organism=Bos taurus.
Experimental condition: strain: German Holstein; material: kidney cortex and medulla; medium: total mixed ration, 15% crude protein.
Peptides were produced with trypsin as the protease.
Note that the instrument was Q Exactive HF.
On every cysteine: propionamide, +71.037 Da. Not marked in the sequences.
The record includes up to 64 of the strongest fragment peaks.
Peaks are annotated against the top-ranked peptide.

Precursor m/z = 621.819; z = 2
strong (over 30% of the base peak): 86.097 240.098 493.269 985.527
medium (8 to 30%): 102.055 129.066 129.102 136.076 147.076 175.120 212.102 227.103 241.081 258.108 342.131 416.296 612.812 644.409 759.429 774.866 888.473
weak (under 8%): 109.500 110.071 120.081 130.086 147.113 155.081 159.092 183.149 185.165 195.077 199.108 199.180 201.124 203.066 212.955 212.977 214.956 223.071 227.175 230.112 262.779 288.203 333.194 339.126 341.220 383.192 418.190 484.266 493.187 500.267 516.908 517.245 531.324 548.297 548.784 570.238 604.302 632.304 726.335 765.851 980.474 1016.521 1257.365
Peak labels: 175.120 (y1), 288.203 (y2), 416.296 (y3), 531.324 (y4), 644.409 (y5), 759.429 (y6), 888.473 (y7), 985.527 (y8), 493.269 (y8²⁺), 258.108 (b2), 484.266 (y8-H2O²⁺), 548.297 (y9-H2O²⁺), 548.784 (y9-NH3²⁺), 240.098 (b2-H2O), 241.081 (b2-NH3), 102.055 (a1), 230.112 (a2), 612.812 (p-H2O²⁺), 199.108 (internal-PE-CO), 227.103 (internal-PE), 342.131 (internal-PED), 570.238 (internal-PEDLD), 86.097 (imm. L/I)
Proposed peptides:
1. EQPEDLDKLR (confidence 0.99)
Chemical formula: C52H87N15O20 | Calculated monoisotopic mass: 1241.6252 Da | Bonds covered: 8 of 9 | Source protein: Glutathione S-transferase A2 (GSTA2, O18879) | Cleavage: one end was not made by the enzyme | Order taken from the database: E1-Q2